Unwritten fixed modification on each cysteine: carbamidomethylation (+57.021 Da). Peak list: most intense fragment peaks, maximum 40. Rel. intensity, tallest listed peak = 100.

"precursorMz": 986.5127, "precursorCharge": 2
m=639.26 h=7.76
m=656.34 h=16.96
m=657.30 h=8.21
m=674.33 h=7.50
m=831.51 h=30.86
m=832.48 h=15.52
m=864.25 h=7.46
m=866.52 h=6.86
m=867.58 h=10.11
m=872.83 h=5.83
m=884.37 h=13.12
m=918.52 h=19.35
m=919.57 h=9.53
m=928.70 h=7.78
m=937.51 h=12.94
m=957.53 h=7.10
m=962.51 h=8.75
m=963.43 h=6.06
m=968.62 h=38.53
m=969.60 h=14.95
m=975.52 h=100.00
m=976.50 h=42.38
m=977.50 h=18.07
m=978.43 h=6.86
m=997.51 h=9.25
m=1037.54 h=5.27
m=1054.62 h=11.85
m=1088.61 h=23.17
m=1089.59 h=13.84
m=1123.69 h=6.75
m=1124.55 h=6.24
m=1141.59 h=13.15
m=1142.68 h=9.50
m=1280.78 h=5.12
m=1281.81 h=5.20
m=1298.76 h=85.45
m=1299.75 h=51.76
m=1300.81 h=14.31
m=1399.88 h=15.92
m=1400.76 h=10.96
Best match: INSEETPLLGSPTTSVAQK
Assignment confidence: 90%
Runners-up: nothing close
Formula: C84H142N22O32
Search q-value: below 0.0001
Measured neutral mass: 1971.011 Da
Order not fixed by the main ion series: I1-N2, S3-E5, P7-L8, P12-K19
Fragment annotation:
m=639.26 h=7.76 (?)
m=656.34 h=16.96 (b_6-H2O)
m=657.30 h=8.21 (?)
m=674.33 h=7.50 (b_6)
m=831.51 h=30.86 (y_8)
m=832.48 h=15.52 (y_8 13C)
m=864.25 h=7.46 (?)
m=866.52 h=6.86 (b_8-H2O)
m=867.58 h=10.11 (b_8-NH3)
m=872.83 h=5.83 (y_17²⁺)
m=884.37 h=13.12 (b_8)
m=918.52 h=19.35 (y_9)
m=919.57 h=9.53 (y_9 13C)
m=928.70 h=7.78 (?)
m=937.51 h=12.94 (?)
m=957.53 h=7.10 (y_10-H2O)
m=962.51 h=8.75 (?)
m=963.43 h=6.06 (?)
m=968.62 h=38.53 (?)
m=969.60 h=14.95 (?)
m=975.52 h=100.00 (y_10)
m=976.50 h=42.38 (y_10 13C)
m=977.50 h=18.07 (?)
m=978.43 h=6.86 (?)
m=997.51 h=9.25 (b_9)
m=1037.54 h=5.27 (b_10-NH3)
m=1054.62 h=11.85 (b_10)
m=1088.61 h=23.17 (y_11)
m=1089.59 h=13.84 (y_11 13C)
m=1123.69 h=6.75 (b_11-H2O)
m=1124.55 h=6.24 (?)
m=1141.59 h=13.15 (b_11)
m=1142.68 h=9.50 (b_11 13C)
m=1280.78 h=5.12 (y_13-H2O)
m=1281.81 h=5.20 (y_13-NH3)
m=1298.76 h=85.45 (y_13)
m=1299.75 h=51.76 (y_13 13C)
m=1300.81 h=14.31 (?)
m=1399.88 h=15.92 (y_14)
m=1400.76 h=10.96 (y_14 13C)

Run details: The origin of the sample is Magallana gigas. Digestion: trypsin. Fragment tolerance: 0.5 m/z.